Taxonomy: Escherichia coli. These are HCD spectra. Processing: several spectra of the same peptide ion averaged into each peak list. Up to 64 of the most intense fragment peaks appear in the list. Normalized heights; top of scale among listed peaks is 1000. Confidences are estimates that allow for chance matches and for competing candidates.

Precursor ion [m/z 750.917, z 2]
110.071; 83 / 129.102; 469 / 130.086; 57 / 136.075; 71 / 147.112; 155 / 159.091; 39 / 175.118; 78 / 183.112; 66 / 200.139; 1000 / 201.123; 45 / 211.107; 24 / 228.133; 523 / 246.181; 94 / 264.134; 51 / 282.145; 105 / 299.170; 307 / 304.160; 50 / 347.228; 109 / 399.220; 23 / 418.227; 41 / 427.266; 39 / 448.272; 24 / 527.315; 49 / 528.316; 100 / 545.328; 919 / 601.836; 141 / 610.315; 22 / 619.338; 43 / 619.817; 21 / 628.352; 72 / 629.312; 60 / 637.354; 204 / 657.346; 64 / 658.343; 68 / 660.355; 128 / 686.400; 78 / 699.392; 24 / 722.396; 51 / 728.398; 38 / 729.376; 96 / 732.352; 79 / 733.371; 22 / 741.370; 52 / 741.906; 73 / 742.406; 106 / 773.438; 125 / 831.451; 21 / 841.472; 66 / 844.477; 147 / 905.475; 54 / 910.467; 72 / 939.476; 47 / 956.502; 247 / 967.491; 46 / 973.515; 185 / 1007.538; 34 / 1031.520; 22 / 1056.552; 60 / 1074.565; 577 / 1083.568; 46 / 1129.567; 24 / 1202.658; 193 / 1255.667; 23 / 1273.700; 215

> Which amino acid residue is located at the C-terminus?
That is lysine (K).

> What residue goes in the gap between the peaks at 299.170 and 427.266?
The gap equals 128.096 and corresponds to lysine (K), which has a residue mass of 128.095.

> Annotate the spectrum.
147.112	y1 +K
246.181	y2 +V
347.228	y3 +T
448.272	y4 +T
545.328	y5 +P
660.355	y6 +D
773.438	y7 +I
844.477	y8 +A
973.515	y9 +E
1074.565	y10 +T
1202.658	y11 +K
601.836	y11++
1273.700	y12 +A
637.354	y12++
228.133	b2 +NI
299.170	b3 +A
427.266	b4 +K
528.316	b5 +T
728.398	b7 +EA
841.472	b8 +I
956.502	b9 +D
129.102	y1-H2O
130.086	y1-NH3
527.315	y5-H2O
1056.552	y10-H2O
211.107	b2-NH3
282.145	b3-NH3
939.476	b9-NH3
619.817	b12-NH3++
200.139	a2
741.906	precursor-H2O++
742.406	precursor-NH3++
183.112	internal TV-H2O
201.123	internal TV
399.220	internal PTTV

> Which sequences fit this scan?
NIAKTEAIDPTTVK
ID confidence: 0.99

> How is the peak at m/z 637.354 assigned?
That's y12++ at m/z 637.354, in other words the last 12 residues (AKTEAIDPTTVK), charge 2+.

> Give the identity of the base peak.
The ion a2 gives the peak at m/z 200.139; it corresponds to the first 2 residues (NI), charge 1+, minus CO.

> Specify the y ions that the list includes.
y1, y2, y3, y4, y5, y6, y7, y8, y9, y10, y11 and y12.